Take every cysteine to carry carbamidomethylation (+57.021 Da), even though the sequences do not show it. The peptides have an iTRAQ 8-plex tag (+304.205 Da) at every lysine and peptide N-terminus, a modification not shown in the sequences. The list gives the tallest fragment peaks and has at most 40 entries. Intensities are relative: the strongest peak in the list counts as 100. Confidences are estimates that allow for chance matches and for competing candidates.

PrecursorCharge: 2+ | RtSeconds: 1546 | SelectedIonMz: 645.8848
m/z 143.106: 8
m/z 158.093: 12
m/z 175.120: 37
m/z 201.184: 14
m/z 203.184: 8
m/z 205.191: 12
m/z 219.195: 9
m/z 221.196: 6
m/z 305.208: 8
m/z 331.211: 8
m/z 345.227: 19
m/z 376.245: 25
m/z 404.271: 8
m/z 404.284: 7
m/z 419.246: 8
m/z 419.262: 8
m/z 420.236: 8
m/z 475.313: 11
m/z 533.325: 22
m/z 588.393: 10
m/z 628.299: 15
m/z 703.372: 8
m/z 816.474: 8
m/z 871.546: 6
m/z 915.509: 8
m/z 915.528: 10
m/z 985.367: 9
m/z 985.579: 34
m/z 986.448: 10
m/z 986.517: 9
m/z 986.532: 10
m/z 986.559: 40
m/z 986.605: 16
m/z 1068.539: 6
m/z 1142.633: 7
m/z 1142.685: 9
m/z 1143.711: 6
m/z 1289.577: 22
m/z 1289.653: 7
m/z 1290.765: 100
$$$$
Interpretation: AVLSAEQLR
Estimated probability: 98%
Modified residues: only the fixed ones
Theoretical neutral mass: 1289.7610 Da
Precursor error: -4.6 ppm
Bonds covered: 4 of 8
Source protein: Serpin H1 (SERPINH1, A0ABI7YBK5)
Residues: 153-161
Protein's organism: Felis catus
Neutral mass: 1289.755 Da
Order not fixed by the main ion series: S4-L8
Peaks accounted for:
- y1-17, 158.093
- y1, 175.120
- b1, 376.245
- b2, 475.313
- b3, 588.393
- y6, 703.372
- y7, 816.474
- y8, 915.528
- b7-18, 985.579
- b7-17, 986.559
- precursor, 1290.765

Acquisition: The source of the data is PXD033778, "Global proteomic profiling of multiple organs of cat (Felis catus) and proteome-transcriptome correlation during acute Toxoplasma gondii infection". The sample under study is from Felis catus. Recorded for this sample: time: 7 days post-infection. Digestion enzyme: trypsin. MS instrument: TripleTOF 5600.